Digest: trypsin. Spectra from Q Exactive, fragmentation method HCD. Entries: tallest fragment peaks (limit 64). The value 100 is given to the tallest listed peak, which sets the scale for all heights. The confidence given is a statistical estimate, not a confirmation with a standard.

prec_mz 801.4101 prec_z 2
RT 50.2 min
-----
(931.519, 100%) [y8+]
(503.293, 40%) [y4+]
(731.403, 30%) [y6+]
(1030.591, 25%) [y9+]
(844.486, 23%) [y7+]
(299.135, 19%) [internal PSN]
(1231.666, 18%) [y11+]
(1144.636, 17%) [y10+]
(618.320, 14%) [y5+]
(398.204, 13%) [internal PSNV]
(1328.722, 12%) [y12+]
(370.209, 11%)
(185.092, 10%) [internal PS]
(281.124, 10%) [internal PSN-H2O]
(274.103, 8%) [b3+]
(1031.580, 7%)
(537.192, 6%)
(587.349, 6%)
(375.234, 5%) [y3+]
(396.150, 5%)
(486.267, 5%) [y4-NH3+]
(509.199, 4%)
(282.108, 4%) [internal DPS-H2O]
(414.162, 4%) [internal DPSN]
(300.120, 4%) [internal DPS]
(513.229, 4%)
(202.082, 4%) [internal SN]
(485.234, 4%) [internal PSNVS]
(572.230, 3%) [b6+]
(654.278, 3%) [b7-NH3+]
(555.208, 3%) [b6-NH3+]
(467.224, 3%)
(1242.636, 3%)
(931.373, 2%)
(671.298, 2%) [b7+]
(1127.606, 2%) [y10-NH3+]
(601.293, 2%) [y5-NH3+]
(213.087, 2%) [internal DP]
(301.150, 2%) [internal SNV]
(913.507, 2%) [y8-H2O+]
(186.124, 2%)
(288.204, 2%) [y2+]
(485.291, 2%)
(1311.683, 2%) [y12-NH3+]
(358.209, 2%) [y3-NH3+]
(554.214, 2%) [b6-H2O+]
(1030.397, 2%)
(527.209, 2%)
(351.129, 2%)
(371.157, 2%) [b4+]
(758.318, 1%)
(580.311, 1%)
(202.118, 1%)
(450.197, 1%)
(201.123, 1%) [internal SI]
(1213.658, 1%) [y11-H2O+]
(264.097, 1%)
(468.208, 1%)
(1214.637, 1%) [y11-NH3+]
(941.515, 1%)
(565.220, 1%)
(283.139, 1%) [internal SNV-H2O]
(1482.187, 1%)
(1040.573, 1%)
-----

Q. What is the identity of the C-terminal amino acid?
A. R (arginine).

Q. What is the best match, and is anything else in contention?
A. SADPSNVSILDQSLR (99%)

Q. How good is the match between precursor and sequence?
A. The error is 0.0 ppm, given a calculated m/z of 801.4101.

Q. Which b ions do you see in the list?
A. b3, b4, b6 and b7.

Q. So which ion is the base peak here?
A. m/z 931.519, ion y8+, the last 8 residues (SILDQSLR), charge 1+.